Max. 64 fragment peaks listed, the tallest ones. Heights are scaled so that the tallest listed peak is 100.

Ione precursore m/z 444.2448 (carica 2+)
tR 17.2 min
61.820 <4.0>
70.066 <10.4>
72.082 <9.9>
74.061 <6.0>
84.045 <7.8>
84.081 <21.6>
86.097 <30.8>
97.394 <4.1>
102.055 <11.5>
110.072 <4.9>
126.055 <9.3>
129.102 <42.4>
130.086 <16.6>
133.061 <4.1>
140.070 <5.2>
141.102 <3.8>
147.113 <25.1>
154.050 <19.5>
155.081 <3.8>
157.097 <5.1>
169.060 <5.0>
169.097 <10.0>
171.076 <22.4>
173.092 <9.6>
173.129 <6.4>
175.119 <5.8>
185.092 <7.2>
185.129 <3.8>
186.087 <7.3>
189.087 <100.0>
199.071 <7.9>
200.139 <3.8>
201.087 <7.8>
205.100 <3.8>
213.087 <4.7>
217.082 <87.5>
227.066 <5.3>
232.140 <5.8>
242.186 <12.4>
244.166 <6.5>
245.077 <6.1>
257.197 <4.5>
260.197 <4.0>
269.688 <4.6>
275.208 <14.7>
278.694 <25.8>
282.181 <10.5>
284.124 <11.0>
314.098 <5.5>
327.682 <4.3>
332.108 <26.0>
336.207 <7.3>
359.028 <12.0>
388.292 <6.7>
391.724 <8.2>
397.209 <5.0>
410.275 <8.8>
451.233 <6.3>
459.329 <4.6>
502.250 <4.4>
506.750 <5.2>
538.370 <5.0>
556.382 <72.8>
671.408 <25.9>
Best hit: SEDPALKK
Conf.: very strong, 99%
Modified residues: none
Monoisotopic mass: 886.4760 Da
Matched intensity: 76%
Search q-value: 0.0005
Measured neutral mass: 886.475 Da
Order taken from the database: S1-E2
Ion assignments:
- 70.066: immonium P
- 84.045: immonium E-18
- 84.081: immonium K-17
- 86.097: immonium L/I
- 102.055: immonium E
- 129.102: y1-18
- 130.086: y1-17
- 141.102: int PA-28
- 147.113: y1
- 169.097: int PA
- 185.092: int DP-28
- 185.129: int AL
- 189.087: a2
- 199.071: b2-18
- 213.087: int DP
- 217.082: b2
- 227.066: int ED-18
- 242.186: int LK
- 245.077: int ED
- 257.197: y2-18
- 275.208: y2
- 278.694: y5^2+
- 282.181: int PAL
- 284.124: int DPA
- 314.098: b3-18
- 332.108: b3
- 336.207: y6^2+
- 388.292: y3
- 391.724: y7-18^2+
- 397.209: int DPAL
- 410.275: int PALK
- 459.329: y4
- 556.382: y5
- 671.408: y6

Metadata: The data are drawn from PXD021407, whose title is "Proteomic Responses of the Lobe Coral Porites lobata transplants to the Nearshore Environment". Sample from Porites lobata. The sample: material: coral fragment; extract: host S9 post-mitochondrial protein fraction, tryptic digest. The sample was digested using trypsin. MS instrument: Q Exactive | fragmentation: HCD.